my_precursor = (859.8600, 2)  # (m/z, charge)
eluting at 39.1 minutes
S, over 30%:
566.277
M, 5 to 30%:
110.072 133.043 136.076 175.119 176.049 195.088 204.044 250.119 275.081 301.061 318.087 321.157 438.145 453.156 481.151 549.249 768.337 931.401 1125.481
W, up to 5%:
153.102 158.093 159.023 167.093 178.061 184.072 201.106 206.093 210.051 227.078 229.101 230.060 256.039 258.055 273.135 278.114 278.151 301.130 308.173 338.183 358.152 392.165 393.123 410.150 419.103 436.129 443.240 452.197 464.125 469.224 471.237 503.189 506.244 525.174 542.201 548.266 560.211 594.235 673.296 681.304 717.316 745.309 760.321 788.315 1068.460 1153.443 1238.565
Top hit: [+43.0058]-C[+57.0215]NYLGHYSDPMYR, 0.99
Modifications: carbamylation on the N-terminus and carbamidomethylation on C1
Formula: C74H103N21O23S2
Calculated monoisotopic mass: 1717.6977 Da
Mass error: +4.5 ppm
Intensity explained: 84%
From protein: Thrombospondin-1 (THBS1, P07996)
Location: 663-675
Protein's organism: Homo sapiens
Labelled peaks: 110.072 imm H | 133.043 imm C(cam) | 136.076 imm Y | 158.093 y1-NH3 | 167.093 GH-CO internal | 175.119 y1 | 176.049 a1 | 195.088 GH internal | 201.106 PM-CO internal | 204.044 b1 | 229.101 PM internal | 250.119 NY-CO internal | 273.135 HY-CO internal | 278.114 NY internal | 301.061 b2-NH3 | 301.130 HY internal | 308.173 LGH internal | 318.087 b2 | 321.157 y2-NH3 | 338.183 y2 | 358.152 GHY internal | 392.165 PMY internal | 452.197 y3-NH3 | 453.156 a3 | 464.125 b3-NH3 | 469.224 y3 | 471.237 YLGH internal | 481.151 b3 | 503.189 HYSD internal | 548.266 y4-H2O | 549.249 y4-NH3 | 566.277 y4 | 594.235 b4 | 681.304 y5 | 760.321 a6 | 768.337 y6 | 788.315 b6 | 931.401 y7 | 1068.460 y8 | 1125.481 y9 | 1153.443 b9 | 1238.565 y10

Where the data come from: Sample from Homo sapiens. Experimental condition: clinical group: histologically normal; time: adult; material: platelets; extract: basic reversed-phase peptide fractionation; method: basic reversed-phase fractionation, LTQ Orbitrap Velos; fraction: 03. Peptides were generated by digestion with trypsin. Frag. method: HCD.